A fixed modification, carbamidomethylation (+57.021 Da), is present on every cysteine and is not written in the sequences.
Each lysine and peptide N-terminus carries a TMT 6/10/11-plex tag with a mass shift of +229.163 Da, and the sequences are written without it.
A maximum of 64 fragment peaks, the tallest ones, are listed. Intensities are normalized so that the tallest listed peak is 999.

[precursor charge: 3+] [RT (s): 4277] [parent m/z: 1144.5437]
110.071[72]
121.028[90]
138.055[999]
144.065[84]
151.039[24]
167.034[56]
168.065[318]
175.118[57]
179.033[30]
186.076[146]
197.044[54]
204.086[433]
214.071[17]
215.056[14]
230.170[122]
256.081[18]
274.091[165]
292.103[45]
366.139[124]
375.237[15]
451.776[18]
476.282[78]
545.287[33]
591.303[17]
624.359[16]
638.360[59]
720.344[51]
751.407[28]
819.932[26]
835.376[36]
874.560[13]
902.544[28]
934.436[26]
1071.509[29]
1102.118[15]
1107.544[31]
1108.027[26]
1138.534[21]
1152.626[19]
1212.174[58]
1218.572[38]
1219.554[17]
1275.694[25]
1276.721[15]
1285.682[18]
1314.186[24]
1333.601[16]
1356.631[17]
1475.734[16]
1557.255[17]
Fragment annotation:
- 175.12: y1 +R
- 375.24: y3 +TV
- 476.28: y4 +T
- 591.30: y5 +D
- 720.34: y6 +E
- 835.38: y7 +D
- 934.44: y8 +V
- 1071.51: y9 +H
- 1218.57: y10 +F
- 1333.60: y11 +D
- 545.29: b2 +WE
- 902.54: b3 +K
- 451.78: b3^2
- 1275.69: b6 +PFE
- 638.36: b6^2
- 751.41: b8^2 +PE
- 819.93: b9^2 +H
- 1107.54: b14^2
- 1356.63: b18^2
- 874.56: a3
- 1138.53: parent-18^3
- 110.07: imm H
- 230.17: whole tag
Candidates, best first:
* WEKPFEPEHTTEEDFHVDEDTTVR (0.90)
Chemical formula: C147[13C]8H225N35[15N]2O51; Error: -7.8 ppm; Explained intensity: 23%; Backbone bonds with an ion: 15 of 23; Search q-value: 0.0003; From protein: Serpin domain-containing protein (SERPINA4, A0ABI7Y024); Position in protein: 285-308; Species: Felis catus; Precursor neutral mass: 3430.609 Da; Residues whose order the peaks leave open: W1-E2, P4-E6, P7-E8, T10-E13, T22-V23

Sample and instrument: The sample was sourced from Felis catus. Sample details: material: serum. Protein cleavage by trypsin. The mass spectrometer used for acquisition was Q Exactive.